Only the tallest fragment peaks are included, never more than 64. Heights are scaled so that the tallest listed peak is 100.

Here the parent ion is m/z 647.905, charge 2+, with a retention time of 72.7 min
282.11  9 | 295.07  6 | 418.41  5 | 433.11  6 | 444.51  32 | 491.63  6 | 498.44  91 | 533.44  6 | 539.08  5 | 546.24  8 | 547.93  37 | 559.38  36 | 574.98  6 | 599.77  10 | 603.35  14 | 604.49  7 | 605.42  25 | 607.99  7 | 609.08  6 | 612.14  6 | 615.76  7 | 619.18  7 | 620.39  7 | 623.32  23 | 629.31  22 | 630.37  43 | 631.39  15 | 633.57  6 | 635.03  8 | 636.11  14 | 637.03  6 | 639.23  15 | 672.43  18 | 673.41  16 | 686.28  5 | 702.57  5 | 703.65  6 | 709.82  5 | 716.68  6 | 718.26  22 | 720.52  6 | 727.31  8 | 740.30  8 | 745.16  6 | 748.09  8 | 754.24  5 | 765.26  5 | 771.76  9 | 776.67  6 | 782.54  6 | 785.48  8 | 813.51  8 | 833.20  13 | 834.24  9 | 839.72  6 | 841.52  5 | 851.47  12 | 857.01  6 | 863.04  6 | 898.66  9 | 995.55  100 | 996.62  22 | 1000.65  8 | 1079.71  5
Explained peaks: y9 = 995.55 | y9²⁺ = 498.44 | y10²⁺ = 547.93 | y5 = 559.38 | y4 = 444.51 | b6-H2O = 605.42 | b6 = 623.32 | y9 M+1 = 996.62 | y6 = 672.43 | p-H2O²⁺ = 639.23 | b8 = 851.47 | b3-H2O = 282.11 | y8 = 898.66 | y7 = 785.48
Matches: {"ISVPLLLDPSIK": "near certain, 99%"}
Mods: none; Monoisotopic mass: 1293.7908 Da; Matched intensity: 50%; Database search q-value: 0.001; Measured neutral mass: 1293.795 Da; Order taken from the database: I1-S2, P9-K12

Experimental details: Sample: Magallana gigas. Conditions of this sample: material: gill mitochondria. Proteolytic enzyme: trypsin. The spectra were recorded with CID fragmentation. Fragment tolerance: 0.5 m/z.